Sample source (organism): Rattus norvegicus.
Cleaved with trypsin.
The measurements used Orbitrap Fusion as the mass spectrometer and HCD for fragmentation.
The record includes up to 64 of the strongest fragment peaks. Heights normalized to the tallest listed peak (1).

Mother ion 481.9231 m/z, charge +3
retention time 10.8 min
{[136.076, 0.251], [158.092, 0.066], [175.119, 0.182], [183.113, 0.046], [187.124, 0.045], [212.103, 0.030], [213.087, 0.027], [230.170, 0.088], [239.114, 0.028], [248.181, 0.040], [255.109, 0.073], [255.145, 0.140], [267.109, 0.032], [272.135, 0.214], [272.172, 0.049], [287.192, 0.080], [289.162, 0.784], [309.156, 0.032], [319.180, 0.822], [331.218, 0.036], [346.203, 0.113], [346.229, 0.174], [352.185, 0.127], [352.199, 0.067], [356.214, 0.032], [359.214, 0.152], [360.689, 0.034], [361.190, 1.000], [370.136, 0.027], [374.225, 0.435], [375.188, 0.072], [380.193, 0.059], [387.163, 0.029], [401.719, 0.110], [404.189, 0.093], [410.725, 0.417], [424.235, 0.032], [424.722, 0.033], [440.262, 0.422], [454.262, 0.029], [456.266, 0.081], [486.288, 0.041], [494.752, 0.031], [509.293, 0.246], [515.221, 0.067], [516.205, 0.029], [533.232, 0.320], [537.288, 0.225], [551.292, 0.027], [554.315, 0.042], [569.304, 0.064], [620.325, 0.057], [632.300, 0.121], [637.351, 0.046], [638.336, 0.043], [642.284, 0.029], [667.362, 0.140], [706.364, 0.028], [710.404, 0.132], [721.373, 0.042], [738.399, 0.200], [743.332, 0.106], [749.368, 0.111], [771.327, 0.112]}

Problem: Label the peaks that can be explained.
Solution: 175.119 is y1; 272.172 is y2; 440.262 is y4; 569.304 is y5; 706.364 is y6; 494.752 is y10^2+; 359.214 is b1; 456.266 is b2; 667.362 is b5; 738.399 is b6; 158.092 is y1-17; 255.145 is y2-17; 551.292 is y5-18; 331.218 is a1; 710.404 is a6; 230.170 is intact tag

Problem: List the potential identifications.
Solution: [TMT6plex]-EPPGGAHEPAPR, very strong

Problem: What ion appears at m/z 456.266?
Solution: m/z 456.266, ion b2, the first 2 residues (EP), charge 1+.

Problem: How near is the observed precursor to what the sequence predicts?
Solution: The calculated m/z equals 481.9229; accordingly, the error equals +0.4 ppm.